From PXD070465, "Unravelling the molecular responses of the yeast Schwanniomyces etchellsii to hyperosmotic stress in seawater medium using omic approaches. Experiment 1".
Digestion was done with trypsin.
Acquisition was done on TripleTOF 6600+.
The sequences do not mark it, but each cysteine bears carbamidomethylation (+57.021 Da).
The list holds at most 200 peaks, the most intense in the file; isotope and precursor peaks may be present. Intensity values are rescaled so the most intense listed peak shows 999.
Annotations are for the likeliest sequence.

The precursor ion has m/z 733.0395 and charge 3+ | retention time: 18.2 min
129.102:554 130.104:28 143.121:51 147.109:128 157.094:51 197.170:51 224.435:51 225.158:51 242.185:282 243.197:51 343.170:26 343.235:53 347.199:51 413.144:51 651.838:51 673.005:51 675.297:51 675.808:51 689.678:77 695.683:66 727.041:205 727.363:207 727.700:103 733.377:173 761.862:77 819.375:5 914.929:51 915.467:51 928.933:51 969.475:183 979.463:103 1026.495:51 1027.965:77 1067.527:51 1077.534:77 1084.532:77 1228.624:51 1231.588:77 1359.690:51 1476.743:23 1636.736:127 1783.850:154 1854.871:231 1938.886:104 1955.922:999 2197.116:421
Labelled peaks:
m/z 129.102: y1-H2O
m/z 130.104: y1-H2O M+1
m/z 225.158: b2-NH3
m/z 242.185: b2
m/z 343.235: b3
m/z 347.199: y3
m/z 727.041: parent-H2O+++
m/z 727.363: parent-NH3+++
m/z 727.700: parent-NH3+++ M+1
m/z 761.862: y12++
m/z 969.475: y16-H2O++
m/z 1067.527: y9-NH3
m/z 1084.532: y9
m/z 1228.624: b10
m/z 1231.588: y10
m/z 1359.690: y11
m/z 1783.850: y14
m/z 1854.871: y15
m/z 1938.886: y16-NH3
m/z 1955.922: y16
Top candidate: LKTAFNYQFDSIREHAEK, probability 99%
Modified residues: none; Share of listed intensity explained: 64%; Bond coverage: 9 of 17; Neutral mass: 2196.097 Da